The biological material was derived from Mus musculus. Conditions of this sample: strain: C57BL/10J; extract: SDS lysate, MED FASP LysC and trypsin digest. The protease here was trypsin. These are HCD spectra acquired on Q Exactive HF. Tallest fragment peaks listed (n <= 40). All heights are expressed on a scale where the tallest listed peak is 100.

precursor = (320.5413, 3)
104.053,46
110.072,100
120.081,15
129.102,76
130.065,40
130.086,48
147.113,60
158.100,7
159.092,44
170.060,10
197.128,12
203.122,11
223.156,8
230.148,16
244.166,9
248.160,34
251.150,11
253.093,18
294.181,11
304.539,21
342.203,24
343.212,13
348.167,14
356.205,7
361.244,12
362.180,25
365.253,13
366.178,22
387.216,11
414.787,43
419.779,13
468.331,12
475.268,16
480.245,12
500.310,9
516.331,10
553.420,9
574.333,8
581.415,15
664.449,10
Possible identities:
#1 MVRIVLTK, 99%
Chemical formula: C43H82N12O10S | Calculated monoisotopic mass: 958.5998 Da | Bonds covered: 6 of 7 | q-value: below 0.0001 | Precursor neutral mass: 958.602 Da | Order taken from the database: I4-V5
Matched peaks: y1-H2O = 129.102 | y1 = 147.113 | y1-NH3 = 130.086 | Imm-M = 104.053 | y7²⁺ = 414.787 | y2 = 248.160 | y2-H2O = 230.148 | y6²⁺ = 365.253 | y3 = 361.244 | internal-VRIV = 468.331 | b3 = 387.216 | a2 = 203.122